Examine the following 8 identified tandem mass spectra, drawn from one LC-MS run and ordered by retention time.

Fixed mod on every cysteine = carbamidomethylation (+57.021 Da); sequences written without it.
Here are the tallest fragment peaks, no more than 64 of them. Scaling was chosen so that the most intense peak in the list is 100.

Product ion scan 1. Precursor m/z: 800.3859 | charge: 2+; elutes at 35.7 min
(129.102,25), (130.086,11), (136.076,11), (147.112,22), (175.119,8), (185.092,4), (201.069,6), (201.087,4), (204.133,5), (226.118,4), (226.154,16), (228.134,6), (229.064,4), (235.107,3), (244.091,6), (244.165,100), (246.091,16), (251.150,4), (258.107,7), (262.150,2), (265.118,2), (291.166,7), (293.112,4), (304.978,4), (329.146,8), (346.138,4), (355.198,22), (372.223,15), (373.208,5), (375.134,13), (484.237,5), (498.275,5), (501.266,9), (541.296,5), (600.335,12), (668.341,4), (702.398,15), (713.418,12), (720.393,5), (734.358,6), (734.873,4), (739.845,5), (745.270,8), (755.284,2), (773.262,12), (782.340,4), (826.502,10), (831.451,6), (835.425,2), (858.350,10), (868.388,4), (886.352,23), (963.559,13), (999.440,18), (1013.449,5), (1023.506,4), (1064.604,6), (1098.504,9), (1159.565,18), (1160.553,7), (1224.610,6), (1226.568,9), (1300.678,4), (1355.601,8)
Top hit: MNECTHLIVQEPK isolated at M+1
Chance of being right: 99%
Lower-ranked matches: nothing close
Fragment matches:
(129.102,25) <y1-H2O>, (130.086,11) <y1-NH3>, (136.076,11) <none>, (147.112,22) <y1>, (175.119,8) <none>, (185.092,4) <none>, (201.069,6) <none>, (201.087,4) <none>, (204.133,5) <none>, (226.118,4) <none>, (226.154,16) <y2-H2O>, (228.134,6) <int(VQ)>, (229.064,4) <b2-NH3>, (235.107,3) <none>, (244.091,6) <int(NE)>, (244.165,100) <y2>, (246.091,16) <b2>, (251.150,4) <int(HL)>, (258.107,7) <int(QE)>, (262.150,2) <none>, (265.118,2) <none>, (291.166,7) <none>, (293.112,4) <none>, (304.978,4) <none>, (329.146,8) <none>, (346.138,4) <none>, (355.198,22) <y3-H2O>, (372.223,15) <none>, (373.208,5) <y3>, (375.134,13) <b3>, (484.237,5) <y4-NH3>, (498.275,5) <none>, (501.266,9) <y4>, (541.296,5) <none>, (600.335,12) <y5>, (668.341,4) <y11-H2O(2+)>, (702.398,15) <none>, (713.418,12) <y6>, (720.393,5) <none>, (734.358,6) <y12(2+)>, (734.873,4) <none>, (739.845,5) <none>, (745.270,8) <a6>, (755.284,2) <none>, (773.262,12) <b6>, (782.340,4) <none>, (826.502,10) <y7>, (831.451,6) <none>, (835.425,2) <none>, (858.350,10) <none>, (868.388,4) <none>, (886.352,23) <b7>, (963.559,13) <y8>, (999.440,18) <b8>, (1013.449,5) <none>, (1023.506,4) <none>, (1064.604,6) <y9>, (1098.504,9) <b9>, (1159.565,18) <none>, (1160.553,7) <none>, (1224.610,6) <none>, (1226.568,9) <b10>, (1300.678,4) <none>, (1355.601,8) <b11>

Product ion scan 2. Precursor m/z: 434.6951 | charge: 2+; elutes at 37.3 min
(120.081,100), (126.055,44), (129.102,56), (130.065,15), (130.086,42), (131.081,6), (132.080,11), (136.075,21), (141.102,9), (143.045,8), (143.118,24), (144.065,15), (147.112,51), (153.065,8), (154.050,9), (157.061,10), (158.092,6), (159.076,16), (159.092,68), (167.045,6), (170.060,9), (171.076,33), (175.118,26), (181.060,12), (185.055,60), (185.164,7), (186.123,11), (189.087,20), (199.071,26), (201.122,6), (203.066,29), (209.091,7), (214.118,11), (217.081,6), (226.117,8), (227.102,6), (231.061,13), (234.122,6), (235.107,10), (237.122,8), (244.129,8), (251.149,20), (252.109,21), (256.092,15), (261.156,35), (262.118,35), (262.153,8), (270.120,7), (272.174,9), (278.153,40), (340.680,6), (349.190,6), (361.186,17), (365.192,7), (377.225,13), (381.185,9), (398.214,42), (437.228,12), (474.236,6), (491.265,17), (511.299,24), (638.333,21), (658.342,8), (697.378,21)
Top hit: N[Deamidated]DFNVMK
Chance of being right: 98%
Lower-ranked matches: nothing close
Fragment matches:
(120.081,100) <immonium F>, (126.055,44) <none>, (129.102,56) <y1-H2O>, (130.065,15) <none>, (130.086,42) <y1-NH3>, (131.081,6) <none>, (132.080,11) <none>, (136.075,21) <none>, (141.102,9) <none>, (143.045,8) <none>, (143.118,24) <none>, (144.065,15) <none>, (147.112,51) <y1>, (153.065,8) <none>, (154.050,9) <none>, (157.061,10) <none>, (158.092,6) <none>, (159.076,16) <none>, (159.092,68) <none>, (167.045,6) <none>, (170.060,9) <none>, (171.076,33) <none>, (175.118,26) <none>, (181.060,12) <none>, (185.055,60) <none>, (185.164,7) <none>, (186.123,11) <none>, (189.087,20) <none>, (199.071,26) <none>, (201.122,6) <none>, (203.066,29) <a2>, (209.091,7) <none>, (214.118,11) <none>, (217.081,6) <none>, (226.117,8) <none>, (227.102,6) <none>, (231.061,13) <b2>, (234.122,6) <none>, (235.107,10) <none>, (237.122,8) <none>, (244.129,8) <none>, (251.149,20) <none>, (252.109,21) <none>, (256.092,15) <none>, (261.156,35) <none>, (262.118,35) <none>, (262.153,8) <none>, (270.120,7) <none>, (272.174,9) <none>, (278.153,40) <y2>, (340.680,6) <none>, (349.190,6) <none>, (361.186,17) <int(FNV)>, (365.192,7) <none>, (377.225,13) <y3>, (381.185,9) <none>, (398.214,42) <none>, (437.228,12) <none>, (474.236,6) <y4-NH3>, (491.265,17) <y4>, (511.299,24) <none>, (638.333,21) <y5>, (658.342,8) <none>, (697.378,21) <none>

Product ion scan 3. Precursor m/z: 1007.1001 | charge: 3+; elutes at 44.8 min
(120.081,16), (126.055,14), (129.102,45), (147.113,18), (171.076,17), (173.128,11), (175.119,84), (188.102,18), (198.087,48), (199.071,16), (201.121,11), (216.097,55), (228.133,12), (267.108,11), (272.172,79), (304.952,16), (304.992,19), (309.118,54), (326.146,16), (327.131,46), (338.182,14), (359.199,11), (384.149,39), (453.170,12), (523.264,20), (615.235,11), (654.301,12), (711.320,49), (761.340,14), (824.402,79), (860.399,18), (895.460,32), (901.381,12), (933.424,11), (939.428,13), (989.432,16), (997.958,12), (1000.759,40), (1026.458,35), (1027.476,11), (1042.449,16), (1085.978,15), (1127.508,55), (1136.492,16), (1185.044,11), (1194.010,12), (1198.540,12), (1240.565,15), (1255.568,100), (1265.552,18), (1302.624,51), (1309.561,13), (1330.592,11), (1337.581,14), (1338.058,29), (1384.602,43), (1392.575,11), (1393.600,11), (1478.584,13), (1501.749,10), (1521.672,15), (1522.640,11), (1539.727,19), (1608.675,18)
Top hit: QSQGSGSNTSAFQESHEGATSDLGMAYNR isolated at M+2
Chance of being right: 95%
Lower-ranked matches: nothing close
Fragment matches:
(120.081,16) <immonium F>, (126.055,14) <none>, (129.102,45) <none>, (147.113,18) <none>, (171.076,17) <none>, (173.128,11) <none>, (175.119,84) <y1>, (188.102,18) <a2>, (198.087,48) <b2-H2O>, (199.071,16) <b2-NH3>, (201.121,11) <none>, (216.097,55) <b2>, (228.133,12) <none>, (267.108,11) <int(HE)>, (272.172,79) <none>, (304.952,16) <none>, (304.992,19) <none>, (309.118,54) <none>, (326.146,16) <b3-H2O>, (327.131,46) <b3-NH3>, (338.182,14) <none>, (359.199,11) <none>, (384.149,39) <b4-NH3>, (453.170,12) <none>, (523.264,20) <y4>, (615.235,11) <b7-NH3>, (654.301,12) <y5>, (711.320,49) <y6>, (761.340,14) <y14(2+)>, (824.402,79) <y7>, (860.399,18) <none>, (895.460,32) <none>, (901.381,12) <b18-H2O(2+)>, (933.424,11) <y17(2+)>, (939.428,13) <y8>, (989.432,16) <none>, (997.958,12) <none>, (1000.759,40) <precursor-NH3(3+)>, (1026.458,35) <y9>, (1027.476,11) <none>, (1042.449,16) <y19(2+)>, (1085.978,15) <y20(2+)>, (1127.508,55) <y10>, (1136.492,16) <y21(2+)>, (1185.044,11) <none>, (1194.010,12) <none>, (1198.540,12) <y11>, (1240.565,15) <none>, (1255.568,100) <y12>, (1265.552,18) <y24(2+)>, (1302.624,51) <none>, (1309.561,13) <none>, (1330.592,11) <none>, (1337.581,14) <y26(2+)>, (1338.058,29) <none>, (1384.602,43) <y13>, (1392.575,11) <b14-NH3>, (1393.600,11) <none>, (1478.584,13) <none>, (1501.749,10) <none>, (1521.672,15) <y14>, (1522.640,11) <none>, (1539.727,19) <none>, (1608.675,18) <y15>

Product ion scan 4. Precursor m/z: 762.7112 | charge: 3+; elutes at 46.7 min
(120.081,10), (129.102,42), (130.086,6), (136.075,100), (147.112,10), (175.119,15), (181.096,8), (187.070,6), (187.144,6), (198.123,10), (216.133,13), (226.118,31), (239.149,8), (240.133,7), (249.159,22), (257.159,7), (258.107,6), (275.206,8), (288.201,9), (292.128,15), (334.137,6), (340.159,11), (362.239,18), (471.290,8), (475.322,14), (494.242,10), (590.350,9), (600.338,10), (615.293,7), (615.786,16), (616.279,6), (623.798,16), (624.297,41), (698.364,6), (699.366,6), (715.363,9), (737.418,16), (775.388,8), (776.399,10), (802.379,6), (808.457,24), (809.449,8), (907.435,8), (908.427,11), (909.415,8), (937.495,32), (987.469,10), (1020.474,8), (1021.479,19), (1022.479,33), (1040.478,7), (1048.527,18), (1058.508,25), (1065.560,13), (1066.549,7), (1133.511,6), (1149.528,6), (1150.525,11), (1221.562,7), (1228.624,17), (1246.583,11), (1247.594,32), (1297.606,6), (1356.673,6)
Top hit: KQTIEN[Deamidated]SQGAYQEAFDISKK
Chance of being right: 98%
Lower-ranked matches: nothing close
Fragment matches:
(120.081,10) <b2-H2O(2+)>, (129.102,42) <y1-H2O>, (130.086,6) <y1-NH3>, (136.075,100) <immonium Y>, (147.112,10) <y1>, (175.119,15) <none>, (181.096,8) <none>, (187.070,6) <none>, (187.144,6) <none>, (198.123,10) <int(SK-H2O)>, (216.133,13) <int(SK)>, (226.118,31) <none>, (239.149,8) <b2-H2O>, (240.133,7) <b2-NH3>, (249.159,22) <none>, (257.159,7) <b2>, (258.107,6) <int(QE)>, (275.206,8) <y2>, (288.201,9) <none>, (292.128,15) <int(YQ)>, (334.137,6) <int(AFD)>, (340.159,11) <none>, (362.239,18) <y3>, (471.290,8) <b4>, (475.322,14) <y4>, (494.242,10) <b9(2+)>, (590.350,9) <y5>, (600.338,10) <b5>, (615.293,7) <none>, (615.786,16) <none>, (616.279,6) <none>, (623.798,16) <none>, (624.297,41) <none>, (698.364,6) <none>, (699.366,6) <none>, (715.363,9) <b6>, (737.418,16) <y6>, (775.388,8) <none>, (776.399,10) <none>, (802.379,6) <b7>, (808.457,24) <y7>, (809.449,8) <none>, (907.435,8) <none>, (908.427,11) <y16(2+)>, (909.415,8) <none>, (937.495,32) <y8>, (987.469,10) <b9>, (1020.474,8) <none>, (1021.479,19) <none>, (1022.479,33) <none>, (1040.478,7) <none>, (1048.527,18) <y9-NH3>, (1058.508,25) <b10>, (1065.560,13) <y9>, (1066.549,7) <none>, (1133.511,6) <none>, (1149.528,6) <none>, (1150.525,11) <none>, (1221.562,7) <b11>, (1228.624,17) <y10>, (1246.583,11) <none>, (1247.594,32) <none>, (1297.606,6) <none>, (1356.673,6) <y12>

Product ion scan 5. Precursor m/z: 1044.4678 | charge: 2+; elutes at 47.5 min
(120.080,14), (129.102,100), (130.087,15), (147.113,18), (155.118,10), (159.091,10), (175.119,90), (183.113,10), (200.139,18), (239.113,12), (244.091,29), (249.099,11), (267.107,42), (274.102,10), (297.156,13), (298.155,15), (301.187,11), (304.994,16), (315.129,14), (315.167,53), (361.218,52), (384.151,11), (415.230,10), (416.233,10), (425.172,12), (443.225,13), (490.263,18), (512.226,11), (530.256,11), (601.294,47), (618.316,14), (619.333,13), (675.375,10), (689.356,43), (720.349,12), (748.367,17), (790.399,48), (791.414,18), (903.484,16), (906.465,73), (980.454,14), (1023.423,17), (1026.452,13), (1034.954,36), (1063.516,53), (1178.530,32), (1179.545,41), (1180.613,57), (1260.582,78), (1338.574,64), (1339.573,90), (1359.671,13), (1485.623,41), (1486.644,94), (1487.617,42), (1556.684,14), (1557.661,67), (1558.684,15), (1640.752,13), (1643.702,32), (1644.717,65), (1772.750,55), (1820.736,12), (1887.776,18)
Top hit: KADGASAFCDCLTAQESVR isolated at M+2
Chance of being right: 99%
Lower-ranked matches: nothing close
Fragment matches:
(120.080,14) <immonium F>, (129.102,100) <none>, (130.087,15) <none>, (147.113,18) <none>, (155.118,10) <none>, (159.091,10) <none>, (175.119,90) <y1>, (183.113,10) <b2-NH3>, (200.139,18) <b2>, (239.113,12) <none>, (244.091,29) <int(ADG)>, (249.099,11) <none>, (267.107,42) <none>, (274.102,10) <none>, (297.156,13) <b3-H2O>, (298.155,15) <none>, (301.187,11) <none>, (304.994,16) <none>, (315.129,14) <int(ADGA)>, (315.167,53) <b3>, (361.218,52) <y3>, (384.151,11) <none>, (415.230,10) <a5>, (416.233,10) <none>, (425.172,12) <none>, (443.225,13) <b5>, (490.263,18) <y4>, (512.226,11) <none>, (530.256,11) <b6>, (601.294,47) <b7>, (618.316,14) <y5>, (619.333,13) <none>, (675.375,10) <none>, (689.356,43) <y6>, (720.349,12) <none>, (748.367,17) <b8>, (790.399,48) <y7>, (791.414,18) <none>, (903.484,16) <y8>, (906.465,73) <none>, (980.454,14) <none>, (1023.423,17) <b10>, (1026.452,13) <none>, (1034.954,36) <precursor-NH3(2+)>, (1063.516,53) <y9>, (1178.530,32) <y10>, (1179.545,41) <none>, (1180.613,57) <none>, (1260.582,78) <none>, (1338.574,64) <y11>, (1339.573,90) <y11+i>, (1359.671,13) <none>, (1485.623,41) <y12>, (1486.644,94) <none>, (1487.617,42) <none>, (1556.684,14) <y13>, (1557.661,67) <none>, (1558.684,15) <none>, (1640.752,13) <none>, (1643.702,32) <y14>, (1644.717,65) <y14+i>, (1772.750,55) <none>, (1820.736,12) <none>, (1887.776,18) <none>

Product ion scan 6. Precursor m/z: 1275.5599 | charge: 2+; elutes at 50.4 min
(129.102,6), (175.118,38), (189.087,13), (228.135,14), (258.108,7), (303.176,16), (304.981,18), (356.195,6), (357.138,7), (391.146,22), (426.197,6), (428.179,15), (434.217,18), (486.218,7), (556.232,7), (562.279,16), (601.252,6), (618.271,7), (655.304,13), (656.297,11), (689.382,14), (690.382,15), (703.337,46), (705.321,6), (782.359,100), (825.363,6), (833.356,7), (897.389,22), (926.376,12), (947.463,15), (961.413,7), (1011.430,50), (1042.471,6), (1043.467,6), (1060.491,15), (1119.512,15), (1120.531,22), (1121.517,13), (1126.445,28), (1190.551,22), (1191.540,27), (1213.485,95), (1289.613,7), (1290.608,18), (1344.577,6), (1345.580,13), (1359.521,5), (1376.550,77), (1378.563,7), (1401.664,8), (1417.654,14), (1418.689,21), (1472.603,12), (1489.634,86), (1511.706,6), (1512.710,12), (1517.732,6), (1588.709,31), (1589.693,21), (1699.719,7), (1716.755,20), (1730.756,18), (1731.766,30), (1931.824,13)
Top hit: TSSDLNSQQVLYSDNN[Deamidated]GYQMQR isolated at M+1
Chance of being right: 90%
Lower-ranked matches: nothing close
Fragment matches:
(129.102,6) <none>, (175.118,38) <y1>, (189.087,13) <b2>, (228.135,14) <int(LN)>, (258.108,7) <b3-H2O>, (303.176,16) <y2>, (304.981,18) <none>, (356.195,6) <int(QQV)>, (357.138,7) <none>, (391.146,22) <b4>, (426.197,6) <none>, (428.179,15) <none>, (434.217,18) <y3>, (486.218,7) <b5-H2O>, (556.232,7) <none>, (562.279,16) <y4>, (601.252,6) <b6-NH3>, (618.271,7) <b6>, (655.304,13) <none>, (656.297,11) <none>, (689.382,14) <none>, (690.382,15) <none>, (703.337,46) <none>, (705.321,6) <none>, (782.359,100) <y6>, (825.363,6) <none>, (833.356,7) <b8>, (897.389,22) <y7>, (926.376,12) <none>, (947.463,15) <none>, (961.413,7) <b9>, (1011.430,50) <y8>, (1042.471,6) <b10-H2O>, (1043.467,6) <b10-NH3>, (1060.491,15) <b10>, (1119.512,15) <none>, (1120.531,22) <none>, (1121.517,13) <none>, (1126.445,28) <y9>, (1190.551,22) <none>, (1191.540,27) <none>, (1213.485,95) <y10>, (1289.613,7) <none>, (1290.608,18) <none>, (1344.577,6) <none>, (1345.580,13) <none>, (1359.521,5) <y11-NH3>, (1376.550,77) <y11>, (1378.563,7) <none>, (1401.664,8) <none>, (1417.654,14) <none>, (1418.689,21) <none>, (1472.603,12) <y12-NH3>, (1489.634,86) <y12>, (1511.706,6) <none>, (1512.710,12) <none>, (1517.732,6) <none>, (1588.709,31) <y13>, (1589.693,21) <none>, (1699.719,7) <y14-NH3>, (1716.755,20) <y14>, (1730.756,18) <none>, (1731.766,30) <none>, (1931.824,13) <y16>

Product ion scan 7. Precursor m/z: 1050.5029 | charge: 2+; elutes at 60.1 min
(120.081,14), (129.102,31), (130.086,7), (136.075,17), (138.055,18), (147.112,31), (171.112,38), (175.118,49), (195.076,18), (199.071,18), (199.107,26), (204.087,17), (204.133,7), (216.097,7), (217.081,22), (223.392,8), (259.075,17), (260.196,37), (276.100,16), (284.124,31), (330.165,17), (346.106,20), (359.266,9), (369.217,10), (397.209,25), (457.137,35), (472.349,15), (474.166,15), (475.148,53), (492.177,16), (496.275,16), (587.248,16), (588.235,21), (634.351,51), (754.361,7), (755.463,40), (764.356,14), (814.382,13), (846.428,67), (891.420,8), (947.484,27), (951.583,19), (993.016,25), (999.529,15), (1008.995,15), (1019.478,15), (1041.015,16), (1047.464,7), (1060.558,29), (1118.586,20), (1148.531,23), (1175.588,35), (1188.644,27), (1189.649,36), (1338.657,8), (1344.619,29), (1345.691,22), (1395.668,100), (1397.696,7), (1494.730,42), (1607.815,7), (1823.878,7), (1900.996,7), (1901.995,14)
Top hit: QM[Oxidation]SEIVGYDLTPDSGTTLR isolated at M+1
Chance of being right: 99%
Lower-ranked matches: nothing close
Fragment matches:
(120.081,14) <none>, (129.102,31) <none>, (130.086,7) <none>, (136.075,17) <immonium Y>, (138.055,18) <none>, (147.112,31) <none>, (171.112,38) <int(TP-CO)>, (175.118,49) <y1>, (195.076,18) <none>, (199.071,18) <int(SE-H2O)>, (199.107,26) <int(TP)>, (204.087,17) <none>, (204.133,7) <none>, (216.097,7) <none>, (217.081,22) <int(SE)>, (223.392,8) <none>, (259.075,17) <b2-NH3>, (260.196,37) <none>, (276.100,16) <b2>, (284.124,31) <none>, (330.165,17) <int(SEI)>, (346.106,20) <b3-NH3>, (359.266,9) <none>, (369.217,10) <none>, (397.209,25) <none>, (457.137,35) <none>, (472.349,15) <none>, (474.166,15) <b4-H2O>, (475.148,53) <b4-NH3>, (492.177,16) <b4>, (496.275,16) <none>, (587.248,16) <b5-H2O>, (588.235,21) <b5-NH3>, (634.351,51) <y6>, (754.361,7) <none>, (755.463,40) <none>, (764.356,14) <none>, (814.382,13) <none>, (846.428,67) <y8>, (891.420,8) <none>, (947.484,27) <y9>, (951.583,19) <none>, (993.016,25) <none>, (999.529,15) <none>, (1008.995,15) <none>, (1019.478,15) <none>, (1041.015,16) <none>, (1047.464,7) <none>, (1060.558,29) <y10>, (1118.586,20) <none>, (1148.531,23) <none>, (1175.588,35) <y11>, (1188.644,27) <none>, (1189.649,36) <none>, (1338.657,8) <y12>, (1344.619,29) <none>, (1345.691,22) <none>, (1395.668,100) <y13>, (1397.696,7) <none>, (1494.730,42) <y14>, (1607.815,7) <y15>, (1823.878,7) <y17>, (1900.996,7) <none>, (1901.995,14) <none>

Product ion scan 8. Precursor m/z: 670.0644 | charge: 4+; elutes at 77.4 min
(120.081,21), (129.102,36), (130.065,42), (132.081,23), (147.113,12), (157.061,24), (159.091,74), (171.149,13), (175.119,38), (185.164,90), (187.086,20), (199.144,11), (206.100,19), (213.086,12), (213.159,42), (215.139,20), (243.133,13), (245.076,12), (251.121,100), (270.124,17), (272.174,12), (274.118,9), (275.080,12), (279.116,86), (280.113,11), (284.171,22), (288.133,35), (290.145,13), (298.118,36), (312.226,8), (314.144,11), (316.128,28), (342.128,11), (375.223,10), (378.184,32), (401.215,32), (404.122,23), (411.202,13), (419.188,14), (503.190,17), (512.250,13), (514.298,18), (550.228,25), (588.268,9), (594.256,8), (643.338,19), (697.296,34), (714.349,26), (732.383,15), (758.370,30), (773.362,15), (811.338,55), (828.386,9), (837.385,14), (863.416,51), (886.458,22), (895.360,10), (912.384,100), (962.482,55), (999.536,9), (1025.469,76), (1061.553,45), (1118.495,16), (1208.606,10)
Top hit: CNEVLSWLEANQLAEKDEFDHK isolated at M+2
Chance of being right: 90%
Lower-ranked matches: nothing close
Fragment matches:
(120.081,21) <immonium F>, (129.102,36) <y1-H2O>, (130.065,42) <none>, (132.081,23) <none>, (147.113,12) <y1>, (157.061,24) <none>, (159.091,74) <immonium W>, (171.149,13) <none>, (175.119,38) <none>, (185.164,90) <none>, (187.086,20) <none>, (199.144,11) <none>, (206.100,19) <none>, (213.086,12) <none>, (213.159,42) <none>, (215.139,20) <none>, (243.133,13) <none>, (245.076,12) <none>, (251.121,100) <none>, (270.124,17) <none>, (272.174,12) <none>, (274.118,9) <none>, (275.080,12) <b2>, (279.116,86) <none>, (280.113,11) <none>, (284.171,22) <y2>, (288.133,35) <none>, (290.145,13) <none>, (298.118,36) <none>, (312.226,8) <none>, (314.144,11) <none>, (316.128,28) <none>, (342.128,11) <none>, (375.223,10) <none>, (378.184,32) <none>, (401.215,32) <none>, (404.122,23) <b3>, (411.202,13) <y10(3+)>, (419.188,14) <none>, (503.190,17) <b4>, (512.250,13) <none>, (514.298,18) <none>, (550.228,25) <none>, (588.268,9) <none>, (594.256,8) <none>, (643.338,19) <none>, (697.296,34) <none>, (714.349,26) <none>, (732.383,15) <none>, (758.370,30) <none>, (773.362,15) <none>, (811.338,55) <none>, (828.386,9) <y14-H2O(2+)>, (837.385,14) <y14(2+)>, (863.416,51) <none>, (886.458,22) <none>, (895.360,10) <none>, (912.384,100) <none>, (962.482,55) <none>, (999.536,9) <none>, (1025.469,76) <none>, (1061.553,45) <none>, (1118.495,16) <none>, (1208.606,10) <none>

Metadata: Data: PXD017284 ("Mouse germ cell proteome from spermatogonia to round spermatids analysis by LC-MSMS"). The sample was prepared from Mus musculus. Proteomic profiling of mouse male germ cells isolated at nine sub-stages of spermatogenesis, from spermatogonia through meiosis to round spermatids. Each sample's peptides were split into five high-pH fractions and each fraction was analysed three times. Conditions of this sample: material: male germ cells; time: round spermatids; fraction: fraction 1. Protease for the digest: trypsin. How were the spectra acquired? On Q Exactive HF, using HCD.